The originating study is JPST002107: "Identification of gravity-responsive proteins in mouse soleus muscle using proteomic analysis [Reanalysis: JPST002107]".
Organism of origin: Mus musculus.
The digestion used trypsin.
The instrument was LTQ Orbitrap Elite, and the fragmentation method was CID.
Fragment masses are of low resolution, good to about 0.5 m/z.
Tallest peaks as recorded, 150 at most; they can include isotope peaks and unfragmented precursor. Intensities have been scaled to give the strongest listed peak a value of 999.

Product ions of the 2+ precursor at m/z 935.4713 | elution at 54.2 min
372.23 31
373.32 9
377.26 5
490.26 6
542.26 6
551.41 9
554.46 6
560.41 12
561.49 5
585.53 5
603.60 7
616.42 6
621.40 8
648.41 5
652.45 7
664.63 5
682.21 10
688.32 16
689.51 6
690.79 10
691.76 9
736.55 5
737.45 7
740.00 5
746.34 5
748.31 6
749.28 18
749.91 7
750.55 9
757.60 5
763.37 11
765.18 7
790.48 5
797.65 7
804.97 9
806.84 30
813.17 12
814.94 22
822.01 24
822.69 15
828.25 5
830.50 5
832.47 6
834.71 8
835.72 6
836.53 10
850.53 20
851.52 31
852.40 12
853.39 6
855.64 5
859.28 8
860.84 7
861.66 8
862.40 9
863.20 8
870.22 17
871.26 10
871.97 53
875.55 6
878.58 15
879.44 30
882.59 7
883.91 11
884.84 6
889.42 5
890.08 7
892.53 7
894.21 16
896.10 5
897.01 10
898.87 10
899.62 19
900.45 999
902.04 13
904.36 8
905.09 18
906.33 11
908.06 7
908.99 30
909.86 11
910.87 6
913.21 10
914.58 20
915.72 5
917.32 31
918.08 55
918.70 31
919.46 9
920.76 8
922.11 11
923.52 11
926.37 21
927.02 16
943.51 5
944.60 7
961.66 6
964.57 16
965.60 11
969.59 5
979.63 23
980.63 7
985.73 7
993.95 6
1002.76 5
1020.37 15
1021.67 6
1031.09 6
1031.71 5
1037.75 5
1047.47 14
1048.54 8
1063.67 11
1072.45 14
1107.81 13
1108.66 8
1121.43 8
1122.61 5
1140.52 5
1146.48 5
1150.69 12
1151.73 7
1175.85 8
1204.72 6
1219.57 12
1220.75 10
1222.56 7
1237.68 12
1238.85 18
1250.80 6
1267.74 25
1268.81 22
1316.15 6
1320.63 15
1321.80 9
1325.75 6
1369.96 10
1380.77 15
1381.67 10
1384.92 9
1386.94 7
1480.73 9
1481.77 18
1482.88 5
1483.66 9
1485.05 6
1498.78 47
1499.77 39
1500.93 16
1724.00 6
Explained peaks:
m/z 372.23: y3 +PKK
m/z 979.63: y8
m/z 1267.74: y10 +C[Carbamidomethyl]K
m/z 822.01: y13(2+) +FDL
m/z 1498.78: b12
m/z 373.32: y3+i
m/z 980.63: y8+i
m/z 1268.81: y10+i
m/z 1499.77: b12+i
Peptide matches:
* LNFDLC[Carbamidomethyl]KETTFEPKK | fairly high
* NQENFSSVLYKENLGK | very low
Elemental formula: C84H132N20O26S
Monoisotopic mass: 1868.9342 Da
Explained intensity: 8%
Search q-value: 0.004
Protein match: Myosin-binding protein C, slow-type (Mybpc1, A0A571BEN1)
Position in protein: 656-670
Precursor neutral mass: 1868.928 Da